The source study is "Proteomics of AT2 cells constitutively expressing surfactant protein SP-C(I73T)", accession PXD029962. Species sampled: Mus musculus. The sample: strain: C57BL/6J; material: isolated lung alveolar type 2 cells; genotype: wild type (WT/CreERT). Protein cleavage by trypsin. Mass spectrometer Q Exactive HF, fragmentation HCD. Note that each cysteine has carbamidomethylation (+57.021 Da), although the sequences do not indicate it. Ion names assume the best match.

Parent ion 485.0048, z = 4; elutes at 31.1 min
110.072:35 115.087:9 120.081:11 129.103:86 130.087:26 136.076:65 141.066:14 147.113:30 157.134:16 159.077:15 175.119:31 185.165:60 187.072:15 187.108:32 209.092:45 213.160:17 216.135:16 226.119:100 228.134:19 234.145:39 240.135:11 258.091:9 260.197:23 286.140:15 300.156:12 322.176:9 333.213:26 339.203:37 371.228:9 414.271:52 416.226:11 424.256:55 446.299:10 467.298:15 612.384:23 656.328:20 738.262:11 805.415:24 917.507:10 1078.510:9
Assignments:
imm(H)	110.072
y1-H2O	129.103
y1-NH3	130.087
y1	147.113
a2	185.165
b2	213.160
y2-H2O	216.135
y2	234.145
int. ADV	286.140
int. LAD	300.156
y3	333.213
y4	446.299
y11 2+	656.328
int. PCHNND	738.262
y8	917.507
Assignment: VLADVQPCHNNDKIVSK, very likely
Calculated monoisotopic mass: 1935.9836 Da | Precursor error: +3.3 ppm | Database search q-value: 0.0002 | Taxon: Mus musculus | Observed mass: 1935.990 Da | Order not fixed by the main ion series: V1-L2, A3-Q6, P7-H9, N10-K13